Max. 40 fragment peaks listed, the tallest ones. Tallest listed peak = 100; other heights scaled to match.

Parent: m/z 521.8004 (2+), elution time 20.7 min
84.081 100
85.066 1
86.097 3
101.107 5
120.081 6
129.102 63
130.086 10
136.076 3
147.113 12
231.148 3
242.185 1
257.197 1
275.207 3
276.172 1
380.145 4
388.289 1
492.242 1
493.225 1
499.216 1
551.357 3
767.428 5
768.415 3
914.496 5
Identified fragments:
m/z 147.113: y1
m/z 275.207: y2
m/z 388.289: y3
m/z 551.357: y4
m/z 767.428: y6
m/z 914.496: y7
m/z 276.172: b2
m/z 492.242: b4
m/z 129.102: y1-H2O
m/z 130.086: y1-NH3
m/z 257.197: y2-H2O
m/z 101.107: a1
m/z 380.145: int. TDY
m/z 493.225: int. TDYL
m/z 84.081: immonium K-NH3
m/z 86.097: immonium L/I
m/z 120.081: immonium F
m/z 136.076: immonium Y
Likeliest peptide: KFTDYLKK, high
Modifications: none; Formula: C50H79N11O13; Calculated monoisotopic mass: 1041.5859 Da; Precursor mass error: +0.4 ppm; Cleavages seen: 6 of 7; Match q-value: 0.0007; Residues the ladder does not order: T3-D4

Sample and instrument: Derived from Hemiscolopendra marginata. The sample: material: whole venom; treatment: spiked with E. coli protein standards. Protein cleavage by trypsin. The spectra were recorded on Q Exactive.